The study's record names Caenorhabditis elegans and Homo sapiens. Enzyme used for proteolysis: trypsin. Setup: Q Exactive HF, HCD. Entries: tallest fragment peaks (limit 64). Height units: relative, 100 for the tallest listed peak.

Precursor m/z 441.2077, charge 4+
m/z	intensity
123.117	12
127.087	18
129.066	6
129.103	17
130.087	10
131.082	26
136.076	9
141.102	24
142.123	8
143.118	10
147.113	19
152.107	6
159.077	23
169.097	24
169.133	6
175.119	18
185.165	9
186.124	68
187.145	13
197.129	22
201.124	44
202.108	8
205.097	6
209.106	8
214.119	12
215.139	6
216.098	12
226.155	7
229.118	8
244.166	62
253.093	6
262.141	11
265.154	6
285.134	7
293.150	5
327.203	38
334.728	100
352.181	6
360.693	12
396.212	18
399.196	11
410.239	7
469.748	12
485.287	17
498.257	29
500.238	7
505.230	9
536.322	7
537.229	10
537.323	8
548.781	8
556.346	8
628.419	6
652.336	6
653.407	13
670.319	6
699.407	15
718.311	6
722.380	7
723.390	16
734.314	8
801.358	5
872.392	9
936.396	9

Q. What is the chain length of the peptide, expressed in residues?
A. Residues: 15.

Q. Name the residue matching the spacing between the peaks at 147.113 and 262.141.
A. For a gap of 115.028, the match is aspartate (D), with residue mass 115.027.

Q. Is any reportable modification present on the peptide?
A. Yes, list oxidation on M11.

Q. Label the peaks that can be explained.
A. y1 at 147.113, y2 at 262.141, y3 at 399.196, y6 at 734.314, y8 at 936.396, y9^2+ at 537.229, y12^2+ at 718.311, b2 at 214.119, b3 at 327.203, y1-H2O at 129.103, y1-NH3 at 130.087, y6-CH4SO at 670.319, y7-CH4SO at 801.358, y8-CH4SO at 872.392, y9-CH4SO^2+ at 505.230, b4-H2O at 410.239, a2 at 186.124

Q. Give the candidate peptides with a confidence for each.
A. NVLTNFHAMSM(+15.99)THDK
Estimated confidence: 0.95

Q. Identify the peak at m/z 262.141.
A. The ion at m/z 262.141 is y2, corresponding to the last 2 residues (DK), charge 1+.

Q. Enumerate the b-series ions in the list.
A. b2 and b3.

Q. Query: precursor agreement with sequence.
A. The computed m/z is 441.2066; the error is therefore +2.4 ppm.